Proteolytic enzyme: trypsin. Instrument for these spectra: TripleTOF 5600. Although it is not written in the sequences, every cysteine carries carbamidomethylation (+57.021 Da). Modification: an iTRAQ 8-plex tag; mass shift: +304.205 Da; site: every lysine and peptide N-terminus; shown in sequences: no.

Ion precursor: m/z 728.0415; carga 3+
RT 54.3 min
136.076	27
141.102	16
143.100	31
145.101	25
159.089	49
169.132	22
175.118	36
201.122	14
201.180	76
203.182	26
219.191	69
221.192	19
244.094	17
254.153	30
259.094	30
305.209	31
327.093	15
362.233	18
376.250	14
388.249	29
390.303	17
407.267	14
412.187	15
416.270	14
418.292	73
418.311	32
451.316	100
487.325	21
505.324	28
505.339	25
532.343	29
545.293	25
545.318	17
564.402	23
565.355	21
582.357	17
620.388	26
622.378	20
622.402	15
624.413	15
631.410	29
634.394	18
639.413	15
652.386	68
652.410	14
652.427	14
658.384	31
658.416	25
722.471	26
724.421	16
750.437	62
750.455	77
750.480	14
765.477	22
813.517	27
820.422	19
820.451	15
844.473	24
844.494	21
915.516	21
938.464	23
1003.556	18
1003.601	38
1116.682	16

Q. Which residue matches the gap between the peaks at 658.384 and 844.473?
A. The gap equals 186.089 and corresponds to tryptophan (W), which has a residue mass of 186.079.

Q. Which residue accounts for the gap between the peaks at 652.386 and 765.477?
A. They sit 113.091 apart, and that matches leucine or isoleucine (L/I) (residue mass 113.084).

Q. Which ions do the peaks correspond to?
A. 175.12 (y1), 545.29 (y4), 658.38 (y5), 844.47 (y6), 915.52 (y7), 505.32 (b2), 652.39 (b3), 765.48 (b4), 487.33 (b2-H2O), 634.39 (b3-H2O), 159.09 (Imm-W), 305.21 (cleaved tag)

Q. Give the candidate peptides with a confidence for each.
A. TVFLEEDEAWIEQIR
Est. probability: 0.99